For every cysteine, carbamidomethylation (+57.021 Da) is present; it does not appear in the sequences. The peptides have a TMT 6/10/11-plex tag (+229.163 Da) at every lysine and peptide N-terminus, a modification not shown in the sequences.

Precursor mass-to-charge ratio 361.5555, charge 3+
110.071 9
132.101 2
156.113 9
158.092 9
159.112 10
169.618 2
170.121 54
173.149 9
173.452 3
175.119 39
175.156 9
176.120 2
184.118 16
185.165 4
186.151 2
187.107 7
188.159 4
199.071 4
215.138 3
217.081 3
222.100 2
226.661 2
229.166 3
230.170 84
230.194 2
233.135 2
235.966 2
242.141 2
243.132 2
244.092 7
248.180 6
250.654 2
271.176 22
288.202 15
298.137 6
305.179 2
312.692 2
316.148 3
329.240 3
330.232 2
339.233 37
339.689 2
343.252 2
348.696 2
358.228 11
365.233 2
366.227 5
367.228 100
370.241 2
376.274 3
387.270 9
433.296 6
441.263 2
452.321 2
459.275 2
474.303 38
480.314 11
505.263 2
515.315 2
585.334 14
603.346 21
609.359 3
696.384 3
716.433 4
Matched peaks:
| m/z | ion |
|---|---|
| 110.071 | H immonium |
| 158.092 | y1-NH3+ |
| 159.112 | internal SV-CO |
| 175.119 | y1+ |
| 184.118 | b1++ |
| 187.107 | internal SV |
| 199.071 | internal ES-H2O |
| 215.138 | internal LE-CO |
| 217.081 | internal ES |
| 230.170 | intact tag |
| 243.132 | internal LE |
| 271.176 | y2-NH3+ |
| 288.202 | y2+ |
| 298.137 | internal ESV-H2O |
| 305.179 | b3++ |
| 316.148 | internal ESV |
| 339.233 | a1+ |
| 339.689 | b4-H2O++ |
| 348.696 | b4++ |
| 367.228 | b1+ |
| 370.241 | y3-NH3+ |
| 387.270 | y3+ |
| 452.321 | a2+ |
| 474.303 | y4+ |
| 480.314 | b2+ |
| 585.334 | y5-H2O+ |
| 603.346 | y5+ |
| 609.359 | b3+ |
| 696.384 | b4+ |
| 716.433 | y6+ |
Ranking:
#1 HLESVIR (probable)
PTMs: only the fixed ones
Share of listed intensity explained: 74%
Bond coverage: 6 of 6
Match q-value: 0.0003
Observed mass: 1081.645 Da

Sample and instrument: The sample comes from Arabidopsis thaliana. Recorded for this sample: material: seedling. Cleaved with trypsin. For these measurements the instrument was Q Exactive and fragmentation was done by HCD.